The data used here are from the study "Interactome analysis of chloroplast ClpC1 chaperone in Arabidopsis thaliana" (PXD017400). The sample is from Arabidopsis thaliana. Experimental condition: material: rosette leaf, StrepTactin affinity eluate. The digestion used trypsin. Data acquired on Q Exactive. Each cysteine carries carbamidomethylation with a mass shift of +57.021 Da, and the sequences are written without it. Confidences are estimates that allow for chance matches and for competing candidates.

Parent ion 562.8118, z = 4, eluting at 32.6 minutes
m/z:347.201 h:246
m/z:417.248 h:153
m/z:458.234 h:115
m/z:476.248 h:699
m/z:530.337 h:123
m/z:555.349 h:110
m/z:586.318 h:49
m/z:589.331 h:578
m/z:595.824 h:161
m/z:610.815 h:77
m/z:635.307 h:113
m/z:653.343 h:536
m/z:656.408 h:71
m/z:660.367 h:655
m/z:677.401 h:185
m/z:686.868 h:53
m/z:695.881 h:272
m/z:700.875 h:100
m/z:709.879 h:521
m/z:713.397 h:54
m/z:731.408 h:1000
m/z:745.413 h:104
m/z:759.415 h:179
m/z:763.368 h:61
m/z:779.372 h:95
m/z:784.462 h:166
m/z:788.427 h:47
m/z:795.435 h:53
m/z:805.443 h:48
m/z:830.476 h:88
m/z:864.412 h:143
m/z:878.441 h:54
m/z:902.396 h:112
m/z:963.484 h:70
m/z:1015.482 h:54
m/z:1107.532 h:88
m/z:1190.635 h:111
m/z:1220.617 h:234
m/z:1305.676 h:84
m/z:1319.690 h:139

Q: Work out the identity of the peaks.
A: 347.201: y3 +TAR | 476.248: y4 +E | 589.331: y5 +I | 660.367: y6 +A | 731.408: y7 +A | 830.476: y8 +V | 555.349: b5 | 656.408: b6 +T | 784.462: b8 +GA | 1190.635: b11 +KYD | 595.824: b11++ | 1305.676: b12 +D | 653.343: b12++ | 709.879: b13++ +L | 759.415: b14++ +V | 458.234: y4-H2O | 713.397: y7-H2O | 700.875: b13-H2O++

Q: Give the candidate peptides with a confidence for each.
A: VVKEVTGAKYDDLVAAIETAR (prob. 0.99)

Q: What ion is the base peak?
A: The peak at m/z 731.408 is assigned to y7, which represents the last 7 residues (AAIETAR), charge 1+.

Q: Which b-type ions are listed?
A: b5, b6, b8, b11, b12, b13 and b14.

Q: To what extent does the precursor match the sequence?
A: The calculated m/z comes out at 562.8100, for an error of +3.1 ppm.

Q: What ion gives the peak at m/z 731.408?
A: Peak m/z 731.408 -> y7: the last 7 residues (AAIETAR), charge 1+.